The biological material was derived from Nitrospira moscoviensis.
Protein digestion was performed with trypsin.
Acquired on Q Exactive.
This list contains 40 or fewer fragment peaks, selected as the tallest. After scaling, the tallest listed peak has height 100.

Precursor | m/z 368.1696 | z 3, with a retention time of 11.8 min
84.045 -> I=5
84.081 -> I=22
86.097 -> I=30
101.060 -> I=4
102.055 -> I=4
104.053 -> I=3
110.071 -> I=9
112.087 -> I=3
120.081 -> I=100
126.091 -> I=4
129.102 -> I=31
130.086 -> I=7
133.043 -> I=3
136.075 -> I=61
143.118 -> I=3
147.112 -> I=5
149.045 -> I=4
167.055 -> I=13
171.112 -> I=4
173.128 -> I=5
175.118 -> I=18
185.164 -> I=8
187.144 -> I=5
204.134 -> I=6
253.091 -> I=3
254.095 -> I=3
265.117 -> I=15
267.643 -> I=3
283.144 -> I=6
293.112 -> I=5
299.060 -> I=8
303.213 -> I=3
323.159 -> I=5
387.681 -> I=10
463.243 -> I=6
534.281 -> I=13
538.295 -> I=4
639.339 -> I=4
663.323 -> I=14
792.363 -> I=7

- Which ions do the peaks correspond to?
  y1 = 175.118; y2 = 303.213; y3 = 463.243; y4 = 534.281; y4(2+) = 267.643; y5 = 663.323; y6 = 792.363; y5-H2O(2+) = 323.159; y6-H2O(2+) = 387.681; a2 = 283.144; internal-YE-CO = 265.117; internal-YE = 293.112; imm(E-H2O) = 84.045; imm(K-NH3) = 84.081; imm(E) = 102.055; imm(R-NH3) = 112.087; imm(F) = 120.081; imm(C(cam)) = 133.043; imm(Y) = 136.075

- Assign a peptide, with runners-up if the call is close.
  FYEEAC[+57.0215]KR - 99%

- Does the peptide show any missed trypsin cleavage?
  1 missed, following K7.

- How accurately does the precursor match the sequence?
  Compared with the calculated m/z (368.1711), the error amounts to -3.9 ppm.